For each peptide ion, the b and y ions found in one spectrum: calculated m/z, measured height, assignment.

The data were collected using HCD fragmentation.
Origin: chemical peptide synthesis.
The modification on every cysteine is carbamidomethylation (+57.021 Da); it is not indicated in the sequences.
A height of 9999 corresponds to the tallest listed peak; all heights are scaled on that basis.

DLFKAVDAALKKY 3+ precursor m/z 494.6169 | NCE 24
347.218: 9999 y6++,
627.366: 9335 y11++,
553.832: 3247 y10++,
789.414: 3186 b7,
229.118: 2754 b2,
551.355: 2256 y4,
489.785: 2080 y9++,
311.700: 1573 y5++,
650.885: 1516 b12++,
622.392: 1384 y5,
182.081: 1271 y1,
438.271: 1211 y3,
404.732: 1103 y7++,
276.181: 879 y4++,
310.176: 878 y2,
860.451: 858 b8,
430.729: 731 b8++,
693.429: 698 y6,
575.319: 607 b5,
674.387: 545 b6,
395.211: 541 b7++,
808.456: 501 y7,
376.187: 426 b3,
931.488: 362 b9,
454.266: 350 y8++,
466.248: 348 b9++,
978.562: 245 y9,
1044.572: 165 b10,
504.282: 145 b4,
337.697: 144 b6++,
683.908: 116 y12++

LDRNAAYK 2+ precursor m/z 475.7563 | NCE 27
804.400: 9999 b7,
641.337: 7924 b6,
147.113: 5864 y1,
310.176: 3657 y2,
361.701: 2810 y6++,
452.250: 562 y4,
381.213: 512 y3

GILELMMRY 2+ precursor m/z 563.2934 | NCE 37
713.347: 9999 y5,
842.390: 7846 y6,
600.263: 5410 y4,
955.474: 5302 y7,
171.113: 2798 b2,
469.223: 2257 y3,
284.197: 1451 b3,
338.182: 923 y2,
413.239: 514 b4,
182.081: 354 y1,
472.756: 135 b8++,
944.506: 133 b8,
357.177: 67 y5++,
526.324: 46 b5,
300.635: 33 y4++